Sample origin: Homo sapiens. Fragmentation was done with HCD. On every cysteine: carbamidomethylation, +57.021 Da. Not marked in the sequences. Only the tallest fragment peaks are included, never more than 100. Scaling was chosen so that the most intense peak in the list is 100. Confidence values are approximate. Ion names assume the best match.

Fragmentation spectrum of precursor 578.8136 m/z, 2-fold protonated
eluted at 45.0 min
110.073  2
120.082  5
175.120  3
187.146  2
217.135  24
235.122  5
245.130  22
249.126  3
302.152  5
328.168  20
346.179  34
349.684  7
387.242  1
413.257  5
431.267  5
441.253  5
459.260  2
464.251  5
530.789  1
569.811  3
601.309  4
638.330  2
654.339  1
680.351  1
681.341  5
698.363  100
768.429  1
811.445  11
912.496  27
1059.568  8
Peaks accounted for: y1 +R 175.120, y4 +STT 464.251, y5 +H 601.309, y6 +P 698.363, y6^2 349.684, y7 +I 811.445, y8 +T 912.496, y9 +F 1059.568, b2 +PF 245.130, b3 +T 346.179, b4 +I 459.260, y6-18 680.351, y6-17 681.341, b3-18 328.168, b4-18 441.253, a2 217.135, a4 431.267, precursor-18^2 569.811, int PH 235.122, int FT 249.126, imm. H 110.073, imm. F 120.082
Matches:
  PFTIPHSTTR - 99%
Modified residues: none
Monoisotopic mass: 1155.6037 Da
Precursor mass error: +7.8 ppm
Matched intensity: 94%
Bonds covered: 7 of 9
Measured neutral mass: 1155.613 Da
Order not shown by the fragments: S7-T9